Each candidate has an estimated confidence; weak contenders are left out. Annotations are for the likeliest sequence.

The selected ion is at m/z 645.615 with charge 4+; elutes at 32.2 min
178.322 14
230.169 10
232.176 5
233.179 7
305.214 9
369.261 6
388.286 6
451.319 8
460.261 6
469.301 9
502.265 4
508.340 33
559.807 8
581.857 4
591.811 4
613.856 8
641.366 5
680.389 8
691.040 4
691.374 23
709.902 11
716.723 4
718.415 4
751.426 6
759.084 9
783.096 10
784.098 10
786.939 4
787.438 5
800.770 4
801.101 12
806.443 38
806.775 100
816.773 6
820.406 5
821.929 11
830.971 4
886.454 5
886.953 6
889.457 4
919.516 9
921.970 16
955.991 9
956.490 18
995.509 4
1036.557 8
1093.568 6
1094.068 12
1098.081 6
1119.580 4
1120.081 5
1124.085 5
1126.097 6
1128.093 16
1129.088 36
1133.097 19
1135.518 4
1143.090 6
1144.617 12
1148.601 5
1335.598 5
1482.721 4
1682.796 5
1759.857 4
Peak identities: tag ion = 305.214, b_1 2+ = 369.261, y_1 = 451.319, y_7 2+ = 460.261, b_3 2+ = 469.301, y_2 = 508.340, y_4 = 680.389, b_18 3+ = 691.374, b_10-NH3 2+ = 709.902, b_10 2+ = 718.415, y_5 = 751.426, b_12-NH3 2+ = 786.939, b_12-NH3 2+ M+1 = 787.438, y_17 2+ = 821.929, b_13 2+ = 830.971, y_18 2+ = 886.454, y_18 2+ M+1 = 886.953, y_7 = 919.516, y_19 2+ = 921.970, b_18 2+ = 1036.557, y_10 = 1144.617
Assignment: [TMTpro]-K[TMTpro]AEGGGGGGRPGAPAAGDGK[TMTpro], 90%
Chemical formula: C91[13C]21H186N28[15N]6O34 | Matched intensity: 30% | Cleavages seen: 9 of 19 | Source protein: Heterogeneous nuclear ribonucleoprotein U (HNRNPU, Q00839) | Species: Homo sapiens | Observed mass: 2578.431 Da

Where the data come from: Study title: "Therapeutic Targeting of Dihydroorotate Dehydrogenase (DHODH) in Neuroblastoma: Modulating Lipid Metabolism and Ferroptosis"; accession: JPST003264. The sample was prepared from Homo sapiens. Experimental condition: strain: SK-N-BE(2)C; material: cells; medium: DMEM with 10% fetal bovine serum; mixed conditions: Regorafenib vs DMSO vehicle, DHODH shRNA knockdown vs LacZ control; fraction: fraction 7. The digestion used trypsin. Instrument: Orbitrap Fusion Lumos; fragmentation: HCD.